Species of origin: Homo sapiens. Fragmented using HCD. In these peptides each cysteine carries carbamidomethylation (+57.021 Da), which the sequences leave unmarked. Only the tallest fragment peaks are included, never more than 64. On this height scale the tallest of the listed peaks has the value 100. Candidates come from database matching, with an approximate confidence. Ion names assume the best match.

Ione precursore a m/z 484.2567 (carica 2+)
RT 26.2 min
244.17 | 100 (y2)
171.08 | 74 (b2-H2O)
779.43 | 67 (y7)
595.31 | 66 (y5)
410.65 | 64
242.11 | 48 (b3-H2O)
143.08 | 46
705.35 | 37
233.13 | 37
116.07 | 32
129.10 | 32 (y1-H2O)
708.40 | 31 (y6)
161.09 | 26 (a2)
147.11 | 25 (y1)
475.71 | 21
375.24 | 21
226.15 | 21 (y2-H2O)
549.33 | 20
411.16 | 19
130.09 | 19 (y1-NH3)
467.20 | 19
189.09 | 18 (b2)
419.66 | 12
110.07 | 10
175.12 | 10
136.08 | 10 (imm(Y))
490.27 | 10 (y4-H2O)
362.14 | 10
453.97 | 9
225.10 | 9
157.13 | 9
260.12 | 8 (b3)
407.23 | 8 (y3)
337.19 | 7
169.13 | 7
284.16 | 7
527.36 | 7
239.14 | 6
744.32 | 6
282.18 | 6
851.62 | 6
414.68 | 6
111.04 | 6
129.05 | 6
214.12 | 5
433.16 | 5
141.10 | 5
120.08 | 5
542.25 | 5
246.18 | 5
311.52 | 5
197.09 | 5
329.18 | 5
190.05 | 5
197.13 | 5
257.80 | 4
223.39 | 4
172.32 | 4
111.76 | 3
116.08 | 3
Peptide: STAISTYPK
How sure: very high
Chemical formula: C43H70N10O15
Calculated mass: 966.5022 Da
Precursor mass error: -3.5 ppm
Intensity explained: 51%
Bonds covered: 6 of 8
Source protein: Serine/threonine-protein kinase Nek11 (NEK11, Q8NG66)
Residues: 14-22